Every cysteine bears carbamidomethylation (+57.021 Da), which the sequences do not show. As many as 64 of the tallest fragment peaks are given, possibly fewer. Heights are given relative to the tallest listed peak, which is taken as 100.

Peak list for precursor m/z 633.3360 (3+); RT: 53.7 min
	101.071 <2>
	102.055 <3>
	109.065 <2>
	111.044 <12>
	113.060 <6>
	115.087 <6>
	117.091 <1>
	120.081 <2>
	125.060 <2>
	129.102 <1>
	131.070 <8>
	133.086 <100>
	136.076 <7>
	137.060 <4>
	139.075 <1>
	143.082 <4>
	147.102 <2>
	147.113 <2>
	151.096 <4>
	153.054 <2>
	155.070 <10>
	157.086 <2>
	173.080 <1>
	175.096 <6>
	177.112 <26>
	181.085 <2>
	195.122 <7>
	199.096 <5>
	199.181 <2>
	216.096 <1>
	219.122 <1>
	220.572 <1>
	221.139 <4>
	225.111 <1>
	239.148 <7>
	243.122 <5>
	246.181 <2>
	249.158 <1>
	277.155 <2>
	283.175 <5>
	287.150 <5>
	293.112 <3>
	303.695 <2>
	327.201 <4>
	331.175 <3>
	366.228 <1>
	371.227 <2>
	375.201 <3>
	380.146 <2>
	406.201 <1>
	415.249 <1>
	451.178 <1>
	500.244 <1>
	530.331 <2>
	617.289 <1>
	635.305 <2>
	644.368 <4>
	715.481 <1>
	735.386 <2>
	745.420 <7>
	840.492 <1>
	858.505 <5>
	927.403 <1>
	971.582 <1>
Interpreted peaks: immonium E (102.055), a(2) (115.087), y(1)-H2O (129.102), immonium Y (136.076), b(2) (143.082), y(1) (147.113), y(2) (246.181), y(5) (530.331), b(6)-H2O (617.289), b(6) (635.305), y(6) (644.368), y(7) (745.420), y(8)-H2O (840.492), y(8) (858.505), b(8) (927.403), y(9) (971.582)
Possible identities:
- AASEYLYEILTNANVVK [0.90]
Elemental formula: C86H136N20O28
Theoretical neutral mass: 1896.9833 Da
Precursor error: +1.5 ppm
Share of listed intensity explained: 16%
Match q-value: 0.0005
Precursor neutral mass: 1896.986 Da

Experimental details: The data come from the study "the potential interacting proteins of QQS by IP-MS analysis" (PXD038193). Species sampled: Arabidopsis thaliana. The sample: material: anthers; time: flower stage 12-15; genotype: wild type; extract: anti-FLAG immunoprecipitation. Proteolysis was carried out with trypsin. Instrument = LTQ; fragmentation = HCD.